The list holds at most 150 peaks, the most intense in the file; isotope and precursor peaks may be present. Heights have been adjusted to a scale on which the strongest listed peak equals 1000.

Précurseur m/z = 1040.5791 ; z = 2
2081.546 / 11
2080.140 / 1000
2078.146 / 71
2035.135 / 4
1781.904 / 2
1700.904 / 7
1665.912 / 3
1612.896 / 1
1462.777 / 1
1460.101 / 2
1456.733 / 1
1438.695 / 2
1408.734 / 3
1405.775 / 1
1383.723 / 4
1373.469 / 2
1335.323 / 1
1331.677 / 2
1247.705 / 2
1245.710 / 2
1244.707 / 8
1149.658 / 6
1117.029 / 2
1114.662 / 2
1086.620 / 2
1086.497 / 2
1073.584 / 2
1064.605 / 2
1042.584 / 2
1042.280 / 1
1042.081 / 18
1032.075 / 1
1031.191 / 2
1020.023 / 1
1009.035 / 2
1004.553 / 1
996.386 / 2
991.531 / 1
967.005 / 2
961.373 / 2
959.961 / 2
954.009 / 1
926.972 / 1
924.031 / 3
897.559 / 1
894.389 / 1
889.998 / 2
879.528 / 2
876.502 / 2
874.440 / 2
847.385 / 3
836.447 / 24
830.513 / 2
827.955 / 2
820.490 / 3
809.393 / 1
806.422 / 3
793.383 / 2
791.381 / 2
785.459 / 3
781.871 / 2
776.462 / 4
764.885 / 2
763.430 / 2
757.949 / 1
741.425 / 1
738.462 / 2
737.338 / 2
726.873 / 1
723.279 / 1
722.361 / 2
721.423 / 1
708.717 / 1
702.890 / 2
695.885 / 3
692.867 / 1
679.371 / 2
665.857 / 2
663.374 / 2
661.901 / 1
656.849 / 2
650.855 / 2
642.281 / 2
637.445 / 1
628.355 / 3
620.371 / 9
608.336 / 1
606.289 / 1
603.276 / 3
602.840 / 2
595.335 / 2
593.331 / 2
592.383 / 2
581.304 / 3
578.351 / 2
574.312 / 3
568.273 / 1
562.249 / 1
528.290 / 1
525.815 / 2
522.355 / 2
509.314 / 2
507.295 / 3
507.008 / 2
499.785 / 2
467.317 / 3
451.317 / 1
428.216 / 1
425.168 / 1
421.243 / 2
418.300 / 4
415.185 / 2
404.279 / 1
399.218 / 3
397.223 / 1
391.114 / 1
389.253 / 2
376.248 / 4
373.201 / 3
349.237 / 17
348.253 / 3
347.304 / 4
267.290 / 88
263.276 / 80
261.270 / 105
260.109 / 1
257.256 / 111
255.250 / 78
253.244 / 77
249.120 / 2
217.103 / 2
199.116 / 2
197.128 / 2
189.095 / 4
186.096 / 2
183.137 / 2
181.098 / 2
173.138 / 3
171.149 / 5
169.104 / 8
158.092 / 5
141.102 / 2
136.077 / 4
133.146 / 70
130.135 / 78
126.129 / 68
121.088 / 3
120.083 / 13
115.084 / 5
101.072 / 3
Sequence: (tmtpro)-AMITDPEVVFVANLTR
Probability correct: 0.60
Other contenders: none
Neutral mass: 2079.144 Da
Ions assigned: y3 at 389.253, y11 at 1244.707, b1 at 376.248, b2 at 507.295, b3 at 620.371, b4 at 721.423, b5 at 836.447, y1-NH3 at 158.092, a1 at 348.253, a3 at 592.383, prec-NH3++ at 1032.075, prec at 2080.140, immonium F at 120.083, reporter at 126.129, reporter at 130.135, reporter at 133.146, immonium F isotope at 121.088, y11 isotope at 1245.710

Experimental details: The biological material was derived from Cricetulus griseus. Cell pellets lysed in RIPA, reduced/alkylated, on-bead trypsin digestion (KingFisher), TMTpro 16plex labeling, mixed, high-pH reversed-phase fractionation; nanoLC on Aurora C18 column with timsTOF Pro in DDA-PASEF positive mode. The sample: run type: fraction series; strain: CHO-K1 GS; material: cells; extract: tryptic peptides, high pH reversed-phase fraction; fraction: fraction 3. Cleaved with trypsin. Acquired on timsTOF Pro.